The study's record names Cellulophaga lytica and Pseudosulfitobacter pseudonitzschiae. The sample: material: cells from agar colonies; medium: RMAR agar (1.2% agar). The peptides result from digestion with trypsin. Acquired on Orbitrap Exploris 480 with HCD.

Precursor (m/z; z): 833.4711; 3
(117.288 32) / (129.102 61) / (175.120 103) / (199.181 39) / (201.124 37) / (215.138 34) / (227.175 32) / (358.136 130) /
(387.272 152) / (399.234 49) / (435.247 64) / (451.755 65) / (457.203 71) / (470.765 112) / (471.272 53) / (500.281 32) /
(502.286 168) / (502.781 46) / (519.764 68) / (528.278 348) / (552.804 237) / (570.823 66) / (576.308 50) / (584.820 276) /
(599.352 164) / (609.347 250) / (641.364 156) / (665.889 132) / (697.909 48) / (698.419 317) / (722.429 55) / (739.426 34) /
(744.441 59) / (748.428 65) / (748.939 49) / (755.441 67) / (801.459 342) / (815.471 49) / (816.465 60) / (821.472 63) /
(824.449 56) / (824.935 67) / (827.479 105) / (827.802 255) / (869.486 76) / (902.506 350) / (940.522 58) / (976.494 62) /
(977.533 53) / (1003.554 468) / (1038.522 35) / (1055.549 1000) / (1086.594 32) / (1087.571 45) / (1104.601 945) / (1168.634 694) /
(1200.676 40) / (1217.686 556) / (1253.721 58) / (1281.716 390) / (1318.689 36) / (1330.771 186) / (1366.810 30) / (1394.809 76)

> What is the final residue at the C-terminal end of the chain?
Residue: arginine (R).

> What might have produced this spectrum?
RLETVVGNADIIITTTGNKDIVR (confidence 0.99)

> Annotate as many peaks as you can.
| m/z | ion |
|---|---|
| 175.120 | y1 |
| 387.272 | y3 |
| 744.441 | y6 |
| 801.459 | y7 |
| 902.506 | y8 |
| 451.755 | y8++ |
| 1003.554 | y9 |
| 502.286 | y9++ |
| 1104.601 | y10 |
| 552.804 | y10++ |
| 1217.686 | y11 |
| 609.347 | y11++ |
| 1330.771 | y12 |
| 665.889 | y12++ |
| 722.429 | y13++ |
| 815.471 | y15++ |
| 399.234 | b3 |
| 500.281 | b4 |
| 599.352 | b5 |
| 698.419 | b6 |
| 755.441 | b7 |
| 869.486 | b8 |
| 435.247 | b8++ |
| 940.522 | b9 |
| 470.765 | b9++ |
| 1055.549 | b10 |
| 528.278 | b10++ |
| 1168.634 | b11 |
| 584.820 | b11++ |
| 1281.716 | b12 |
| 641.364 | b12++ |
| 1394.809 | b13 |
| 697.909 | b13++ |
| 748.428 | b14++ |
| 1086.594 | y10-H2O |
| 1087.571 | y10-NH3 |
| 1038.522 | b10-NH3 |
| 519.764 | b10-NH3++ |
| 576.308 | b11-NH3++ |
| 739.426 | b14-H2O++ |
| 1253.721 | a12 |
| 1366.810 | a13 |
| 827.802 | precursor-NH3+++ |
| 199.181 | int(II-CO) |
| 201.124 | int(TV) |
| 215.138 | int(IT) |
| 227.175 | int(II) |
| 358.136 | int(GNAD) |